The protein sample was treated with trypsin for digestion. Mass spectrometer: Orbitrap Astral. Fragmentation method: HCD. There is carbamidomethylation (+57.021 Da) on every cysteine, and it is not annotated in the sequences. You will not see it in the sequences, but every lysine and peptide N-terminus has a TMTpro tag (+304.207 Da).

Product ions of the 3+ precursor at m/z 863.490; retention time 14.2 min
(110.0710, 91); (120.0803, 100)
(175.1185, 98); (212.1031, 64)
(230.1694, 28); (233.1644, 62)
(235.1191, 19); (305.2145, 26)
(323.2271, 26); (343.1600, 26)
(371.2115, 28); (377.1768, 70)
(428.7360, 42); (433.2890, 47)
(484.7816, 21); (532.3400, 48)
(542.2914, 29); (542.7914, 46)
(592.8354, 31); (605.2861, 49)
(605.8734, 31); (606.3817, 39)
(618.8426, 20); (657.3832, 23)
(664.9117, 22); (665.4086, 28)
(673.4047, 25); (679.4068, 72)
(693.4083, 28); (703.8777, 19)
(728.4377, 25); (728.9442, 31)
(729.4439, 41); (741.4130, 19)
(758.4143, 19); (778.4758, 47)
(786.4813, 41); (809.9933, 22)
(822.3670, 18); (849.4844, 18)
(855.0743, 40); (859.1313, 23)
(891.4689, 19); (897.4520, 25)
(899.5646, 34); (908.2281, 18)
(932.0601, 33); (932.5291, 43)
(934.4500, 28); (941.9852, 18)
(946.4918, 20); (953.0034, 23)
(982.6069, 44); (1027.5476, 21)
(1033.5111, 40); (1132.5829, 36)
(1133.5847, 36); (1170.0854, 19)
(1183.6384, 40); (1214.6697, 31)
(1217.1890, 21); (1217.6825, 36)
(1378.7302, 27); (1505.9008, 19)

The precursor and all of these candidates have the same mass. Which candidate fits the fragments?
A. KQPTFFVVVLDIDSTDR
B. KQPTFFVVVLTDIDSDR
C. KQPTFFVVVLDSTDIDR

B, KQPTFFVVVLTDIDSDR. Compare the matched b and y ions: 11 for A, 13 for B and 11 for C.

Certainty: firm
Annotation:
120.0803 imm. F
175.1185 y1
305.2145 tag ion
377.1768 y3
433.2890 b2++
532.3400 b4++
605.2861 y5
605.8734 b5++
679.4068 b6++
728.9442 b7++
729.4439 b7++ M+1
778.4758 b8++
934.4500 y8
1033.5111 y9
1132.5829 y10
1133.5847 y10 M+1
1378.7302 y12